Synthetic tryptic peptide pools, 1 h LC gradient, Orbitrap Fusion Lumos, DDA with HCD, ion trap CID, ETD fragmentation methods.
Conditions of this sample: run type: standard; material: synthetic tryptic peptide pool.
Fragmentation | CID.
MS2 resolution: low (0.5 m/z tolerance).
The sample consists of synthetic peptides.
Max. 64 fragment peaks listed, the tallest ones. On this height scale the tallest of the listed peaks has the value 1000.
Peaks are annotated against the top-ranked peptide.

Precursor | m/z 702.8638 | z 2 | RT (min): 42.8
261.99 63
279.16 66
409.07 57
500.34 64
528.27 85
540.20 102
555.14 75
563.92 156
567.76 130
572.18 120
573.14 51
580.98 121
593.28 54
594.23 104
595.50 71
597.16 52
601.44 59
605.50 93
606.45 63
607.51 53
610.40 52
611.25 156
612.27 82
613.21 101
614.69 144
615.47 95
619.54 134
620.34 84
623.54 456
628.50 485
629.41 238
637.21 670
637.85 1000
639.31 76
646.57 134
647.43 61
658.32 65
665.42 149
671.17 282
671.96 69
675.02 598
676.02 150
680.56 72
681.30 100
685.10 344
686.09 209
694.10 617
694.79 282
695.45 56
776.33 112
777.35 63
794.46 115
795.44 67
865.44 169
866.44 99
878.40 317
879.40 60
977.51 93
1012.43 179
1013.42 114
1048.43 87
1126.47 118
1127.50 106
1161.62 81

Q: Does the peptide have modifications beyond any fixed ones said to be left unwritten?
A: Yes, record oxidation on M9.

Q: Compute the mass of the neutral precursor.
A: (m/z − 1.00728) × 2 = 1403.713 Da.

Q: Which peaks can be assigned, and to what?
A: 279.16 -> y2 | 540.20 -> y4 | 611.25 -> y5 | 646.57 -> y11^2 | 594.23 -> b5 | 681.30 -> b6 | 794.46 -> b7 | 865.44 -> b8 | 1012.43 -> b9 | 1126.47 -> b10 | 563.92 -> b10^2 | 593.28 -> y5-H2O | 776.33 -> b7-H2O | 637.21 -> b11^2 or y11-H2O^2 | 694.10 -> parent-H2O^2 | 612.27 -> y5 iso1 | 777.35 -> b7-H2O iso1 | 795.44 -> b7 iso1 | 866.44 -> b8 iso1 | 1013.42 -> b9 iso1 | 1127.50 -> b10 iso1

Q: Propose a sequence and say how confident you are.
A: IIHETSLAM(+15.99)NFL
Probability correct: 99%
Competing matches: -

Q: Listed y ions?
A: y2, y4, y5 and y11.

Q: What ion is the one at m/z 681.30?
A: m/z 681.30: b6, the first 6 residues (IIHETS), charge 1+.